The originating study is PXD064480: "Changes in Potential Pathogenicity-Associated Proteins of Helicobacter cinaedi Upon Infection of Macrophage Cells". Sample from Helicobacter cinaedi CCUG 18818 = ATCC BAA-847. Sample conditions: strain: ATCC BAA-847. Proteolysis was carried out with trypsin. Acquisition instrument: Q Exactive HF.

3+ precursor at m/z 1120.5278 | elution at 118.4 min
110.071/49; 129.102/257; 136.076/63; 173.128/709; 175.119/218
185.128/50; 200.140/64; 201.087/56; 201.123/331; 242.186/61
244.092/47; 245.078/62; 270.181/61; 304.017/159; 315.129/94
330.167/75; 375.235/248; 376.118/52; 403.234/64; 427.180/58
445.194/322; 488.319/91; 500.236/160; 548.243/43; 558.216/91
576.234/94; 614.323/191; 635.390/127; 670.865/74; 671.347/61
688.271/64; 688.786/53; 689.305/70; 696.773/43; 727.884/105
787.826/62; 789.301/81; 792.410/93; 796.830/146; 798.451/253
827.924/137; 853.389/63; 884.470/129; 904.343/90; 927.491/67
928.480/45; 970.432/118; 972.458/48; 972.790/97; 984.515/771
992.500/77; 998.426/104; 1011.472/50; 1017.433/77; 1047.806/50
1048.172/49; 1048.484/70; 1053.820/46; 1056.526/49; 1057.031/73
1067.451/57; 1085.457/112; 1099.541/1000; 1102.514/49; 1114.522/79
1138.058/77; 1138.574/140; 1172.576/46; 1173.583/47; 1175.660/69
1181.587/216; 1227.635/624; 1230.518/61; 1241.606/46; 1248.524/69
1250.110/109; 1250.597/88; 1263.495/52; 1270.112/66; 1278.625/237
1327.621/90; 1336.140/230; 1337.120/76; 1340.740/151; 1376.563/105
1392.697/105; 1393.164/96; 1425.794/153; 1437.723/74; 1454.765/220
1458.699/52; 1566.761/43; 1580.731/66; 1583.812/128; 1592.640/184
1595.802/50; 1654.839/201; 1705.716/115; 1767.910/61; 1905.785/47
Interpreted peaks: 175.119 = y1 | 375.235 = y3 | 488.319 = y4 | 635.390 = y5 | 798.451 = y6 | 927.491 = y7 | 984.515 = y8 | 1099.541 = y9 | 1227.635 = y10 | 614.323 = y10++ | 1340.740 = y11 | 670.865 = y11++ | 1454.765 = y12 | 727.884 = y12++ | 1583.812 = y13 | 792.410 = y13++ | 1654.839 = y14 | 827.924 = y14++ | 1767.910 = y15 | 884.470 = y15++ | 992.500 = y17++ | 1056.526 = y18++ | 1138.058 = y19++ | 1181.587 = y20++ | 1250.110 = y21++ | 1278.625 = y22++ | 1336.140 = y23++ | 1392.697 = y24++ | 1053.820 = y27+++ | 201.123 = b2 | 330.167 = b3 | 445.194 = b4 | 576.234 = b5 | 689.305 = b6 | 998.426 = b9 | 1085.457 = b10 | 1248.524 = b11 | 1376.563 = b12 | 688.786 = b12++ | 1592.640 = b14 | 796.830 = b14++ | 1705.716 = b15 | 1905.785 = b17 | 1437.723 = y12-NH3 | 1566.761 = y13-NH3 | 1172.576 = y20-H2O++ | 1241.606 = y21-NH3++ | 1270.112 = y22-NH3++ | 1327.621 = y23-NH3++ | 427.180 = b4-H2O | 558.216 = b5-H2O | 1067.451 = b10-H2O | 1230.518 = b11-H2O | 787.826 = b14-H2O++ | 173.128 = a2 | 970.432 = a9 | 1114.522 = precursor-H2O+++ | 185.128 = IA internal | 201.087 = AE internal | 242.186 = LK internal | 244.092 = EN internal | 245.078 = ED internal | 315.129 = AEN internal | 376.118 = EDM internal | 110.071 = H immonium | 136.076 = Y immonium | 1057.031 = y18++ 13C
Leading candidate: SIEDMLN[Deamidated]GHSYQTDIAENLKDGEYFISIR - 0.99
Mods: deamidation on N7
Chemical formula: C146H223N37O52S
Intensity explained: 79%
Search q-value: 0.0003
Residues the ladder does not order: S1-I2, T13-D14, S27-I28